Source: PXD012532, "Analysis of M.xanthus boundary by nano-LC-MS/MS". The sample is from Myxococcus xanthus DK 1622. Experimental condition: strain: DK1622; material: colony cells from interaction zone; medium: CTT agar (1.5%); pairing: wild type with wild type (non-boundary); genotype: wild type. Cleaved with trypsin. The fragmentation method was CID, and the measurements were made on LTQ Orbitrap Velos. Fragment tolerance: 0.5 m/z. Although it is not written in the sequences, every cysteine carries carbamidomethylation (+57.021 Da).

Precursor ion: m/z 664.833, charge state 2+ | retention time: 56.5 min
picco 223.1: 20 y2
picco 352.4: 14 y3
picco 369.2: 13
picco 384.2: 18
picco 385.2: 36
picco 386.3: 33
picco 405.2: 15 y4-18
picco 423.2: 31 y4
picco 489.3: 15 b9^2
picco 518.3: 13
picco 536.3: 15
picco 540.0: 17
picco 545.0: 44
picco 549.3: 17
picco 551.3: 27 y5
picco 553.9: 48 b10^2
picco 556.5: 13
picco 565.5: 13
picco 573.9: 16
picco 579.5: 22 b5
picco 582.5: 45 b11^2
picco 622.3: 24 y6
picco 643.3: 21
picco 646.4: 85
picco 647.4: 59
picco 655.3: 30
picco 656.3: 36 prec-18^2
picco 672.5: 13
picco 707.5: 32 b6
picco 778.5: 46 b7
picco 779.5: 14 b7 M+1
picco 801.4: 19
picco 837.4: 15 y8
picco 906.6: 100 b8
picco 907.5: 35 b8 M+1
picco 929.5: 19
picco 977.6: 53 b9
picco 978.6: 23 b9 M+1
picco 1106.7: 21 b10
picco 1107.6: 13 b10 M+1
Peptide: LQHLSQAQAEGF (confident, 99%)
Elemental formula: C58H89N17O19 | Matched intensity: 57% | Bond coverage: 8 of 11 | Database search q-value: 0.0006 | Protein's organism: Myxococcus xanthus | Precursor neutral mass: 1327.651 Da | Stretches of unproven order: L1-L4